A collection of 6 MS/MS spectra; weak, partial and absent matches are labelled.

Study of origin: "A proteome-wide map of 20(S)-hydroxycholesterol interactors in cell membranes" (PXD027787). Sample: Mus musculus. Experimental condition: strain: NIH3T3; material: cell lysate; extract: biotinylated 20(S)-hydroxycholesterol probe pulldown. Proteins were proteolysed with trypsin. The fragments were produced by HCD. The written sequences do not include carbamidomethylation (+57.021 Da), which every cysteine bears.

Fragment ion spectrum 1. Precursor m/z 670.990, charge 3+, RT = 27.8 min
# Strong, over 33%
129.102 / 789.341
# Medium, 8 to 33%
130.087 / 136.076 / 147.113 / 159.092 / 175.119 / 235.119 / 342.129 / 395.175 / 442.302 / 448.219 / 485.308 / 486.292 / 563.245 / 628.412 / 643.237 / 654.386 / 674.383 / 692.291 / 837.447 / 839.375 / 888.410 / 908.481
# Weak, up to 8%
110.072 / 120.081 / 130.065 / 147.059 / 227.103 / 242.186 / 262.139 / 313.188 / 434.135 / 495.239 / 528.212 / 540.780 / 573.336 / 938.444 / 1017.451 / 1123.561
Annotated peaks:
- y1, 147.113
- y2, 262.139
- y3, 448.219
- y4, 563.245
- y5, 692.291
- y6, 789.341
- y6^2, 395.175
- y7, 888.410
- y8, 1017.451
- b9, 1123.561
- y1-NH3, 130.087
- a1, 129.102
- PE internal, 227.103
- PH internal, 235.119
- PED internal, 342.129
- PHLM[Oxidation] internal, 495.239
- PEDW internal, 528.212
- PEDWD internal, 643.237
- immonium H, 110.072
- immonium W, 159.092
Suggested sequence: [Carbamyl]-IKPHLM[Oxidation]SQEVPEDWDK [30%]; or another sequence or form [70%]

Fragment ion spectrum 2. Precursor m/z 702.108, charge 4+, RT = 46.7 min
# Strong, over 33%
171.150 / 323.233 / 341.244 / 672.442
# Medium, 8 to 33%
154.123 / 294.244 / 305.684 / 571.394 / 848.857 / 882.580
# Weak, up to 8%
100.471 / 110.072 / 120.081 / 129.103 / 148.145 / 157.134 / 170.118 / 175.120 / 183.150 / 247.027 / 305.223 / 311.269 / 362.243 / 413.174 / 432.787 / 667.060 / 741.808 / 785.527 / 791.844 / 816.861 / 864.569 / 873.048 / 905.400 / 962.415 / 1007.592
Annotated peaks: none
Suggested sequence: unassigned

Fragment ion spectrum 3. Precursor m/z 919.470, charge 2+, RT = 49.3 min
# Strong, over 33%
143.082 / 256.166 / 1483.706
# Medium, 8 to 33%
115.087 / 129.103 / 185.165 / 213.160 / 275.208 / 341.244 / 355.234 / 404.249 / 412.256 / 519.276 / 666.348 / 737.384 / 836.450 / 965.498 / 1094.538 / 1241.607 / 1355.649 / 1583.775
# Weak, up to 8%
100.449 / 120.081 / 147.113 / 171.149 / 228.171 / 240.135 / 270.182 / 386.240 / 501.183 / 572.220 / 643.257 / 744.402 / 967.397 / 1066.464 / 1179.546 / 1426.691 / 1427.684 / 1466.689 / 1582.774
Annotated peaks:
- y1, 147.113
- y2, 275.208
- y3, 404.249
- y4, 519.276
- y5, 666.348
- y6, 737.384
- y7, 836.450
- y8, 965.498
- y9, 1094.538
- y10, 1241.607
- y11, 1355.649
- y12, 1426.691
- y13, 1483.706
- y14, 1582.774
- b1, 143.082
- b2, 256.166
- b3, 355.234
- b4, 412.256
- b7, 744.402
- y1-H2O, 129.103
- y3-H2O, 386.240
- y13-NH3, 1466.689
- a1, 115.087
- a2, 228.171
- LV-CO internal, 185.165
- LV internal, 213.160
- LVG internal, 270.182
- immonium F, 120.081
- y14 iso1, 1583.775
Suggested sequence: [Carbamyl]-VLVGANFEEVAFDEKK [90%]

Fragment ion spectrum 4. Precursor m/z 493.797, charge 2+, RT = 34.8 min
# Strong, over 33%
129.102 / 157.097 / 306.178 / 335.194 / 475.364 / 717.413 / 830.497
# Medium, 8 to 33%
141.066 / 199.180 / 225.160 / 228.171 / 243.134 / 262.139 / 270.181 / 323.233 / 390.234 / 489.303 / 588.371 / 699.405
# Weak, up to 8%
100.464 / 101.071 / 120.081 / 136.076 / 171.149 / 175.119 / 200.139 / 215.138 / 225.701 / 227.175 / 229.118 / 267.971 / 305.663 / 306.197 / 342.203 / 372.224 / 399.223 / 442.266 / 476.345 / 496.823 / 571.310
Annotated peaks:
- y2, 262.139
- y3, 390.234
- y4, 489.303
- y5, 588.371
- y6, 717.413
- y7, 830.497
- b1, 157.097
- b2, 270.181
- b3, 399.223
- y3-H2O, 372.224
- y6-H2O, 699.405
- a1, 129.102
- LE-CO internal, 215.138
- VK internal, 228.171
- EV internal, 229.118
- LE internal, 243.134
- LEV internal, 342.203
- VVKD internal, 442.266
Suggested sequence: [Carbamyl]-ILEVVKDK [85%]; or another sequence or form [15%]

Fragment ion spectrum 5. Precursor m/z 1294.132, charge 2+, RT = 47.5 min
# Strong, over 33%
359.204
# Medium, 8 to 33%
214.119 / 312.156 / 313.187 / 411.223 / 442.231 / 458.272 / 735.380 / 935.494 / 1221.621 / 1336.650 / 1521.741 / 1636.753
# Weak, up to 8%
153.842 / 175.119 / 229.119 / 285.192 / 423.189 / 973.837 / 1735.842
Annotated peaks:
- y1, 175.119
- y3, 359.204
- y4, 458.272
- y6, 735.380
- y8, 935.494
- y11, 1221.621
- y12, 1336.650
- y14, 1521.741
- y15, 1636.753
- b2, 214.119
- b3, 313.187
- b4, 442.231
- a3, 285.192
- VE internal, 229.119
- PVD internal, 312.156
- PVDV internal, 411.223
Suggested sequence: [Carbamyl]-GLVEPVDVVDNADGTQTVNYVPSR [85%]; or another sequence or form [15%]

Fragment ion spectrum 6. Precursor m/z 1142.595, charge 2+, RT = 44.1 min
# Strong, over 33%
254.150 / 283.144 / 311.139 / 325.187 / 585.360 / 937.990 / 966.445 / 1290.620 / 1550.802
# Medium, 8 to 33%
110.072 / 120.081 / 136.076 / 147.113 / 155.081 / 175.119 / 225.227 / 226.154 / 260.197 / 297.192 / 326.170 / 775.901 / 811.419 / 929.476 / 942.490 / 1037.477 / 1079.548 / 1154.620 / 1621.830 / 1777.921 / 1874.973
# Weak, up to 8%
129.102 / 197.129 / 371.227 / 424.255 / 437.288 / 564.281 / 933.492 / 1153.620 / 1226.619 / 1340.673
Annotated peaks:
- y1, 147.113
- y2, 260.197
- y5, 585.360
- y8, 942.490
- y9, 1079.548
- y10, 1226.619
- y13, 1550.802
- y13^2, 775.901
- y14, 1621.830
- y14^2, 811.419
- y16, 1777.921
- y17, 1874.973
- y17^2, 937.990
- b2, 311.139
- b5, 564.281
- y1-H2O, 129.102
- y3-H2O, 371.227
- y17-NH3^2, 929.476
- a2, 283.144
- PG internal, 155.081
- VP internal, 197.129
- VPG internal, 254.150
- PIN internal, 325.187
- PVE internal, 326.170
- immonium H, 110.072
- immonium F, 120.081
- immonium Y, 136.076
Suggested sequence: FYVPGVAPINFHQNDPVEIK [99%]